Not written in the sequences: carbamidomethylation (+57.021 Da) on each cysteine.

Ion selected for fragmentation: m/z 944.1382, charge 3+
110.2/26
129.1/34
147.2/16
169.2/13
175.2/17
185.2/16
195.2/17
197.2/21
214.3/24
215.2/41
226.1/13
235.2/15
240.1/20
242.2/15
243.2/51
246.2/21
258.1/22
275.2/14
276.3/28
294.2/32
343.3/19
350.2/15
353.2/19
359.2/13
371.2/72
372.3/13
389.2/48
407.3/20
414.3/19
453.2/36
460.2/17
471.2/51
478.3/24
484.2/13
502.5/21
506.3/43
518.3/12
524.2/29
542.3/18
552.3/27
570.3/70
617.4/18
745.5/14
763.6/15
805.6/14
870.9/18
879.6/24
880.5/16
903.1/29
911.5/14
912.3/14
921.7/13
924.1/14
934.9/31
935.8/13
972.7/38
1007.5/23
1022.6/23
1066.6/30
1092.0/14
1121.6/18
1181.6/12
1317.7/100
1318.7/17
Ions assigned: y1 at 147.2, y2 at 275.2, y3 at 389.2, y3++ at 195.2, y4 at 502.5, y5 at 617.4, y6 at 745.5, y9 at 1066.6, y10 at 1181.6, y17++ at 924.1, y18++ at 972.7, b2 at 243.2, b3 at 371.2, b4 at 484.2, b9 at 1121.6, y1-H2O at 129.1, y2-NH3 at 258.1, b3-H2O at 353.2, a2 at 215.2, a3 at 343.3, immonium H at 110.2, b3 isotope at 372.3
ID: IEQLFQQPHDGVTGVDTGYQDLNKK
Probability correct: 99%
Elemental formula: C124H192N34O42; Monoisotopic mass: 2829.3933 Da; Explained intensity: 36%; Bond coverage: 14 of 24

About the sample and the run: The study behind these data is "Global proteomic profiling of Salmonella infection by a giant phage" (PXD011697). The sample was obtained from Salmonella phage SPN3US. Experimental condition: material: cells; medium: M9CA medium with glucose. Proteins were subjected to digestion with trypsin. Which instrument? Orbitrap Fusion Lumos. MS2 resolution: low (0.5 m/z tolerance).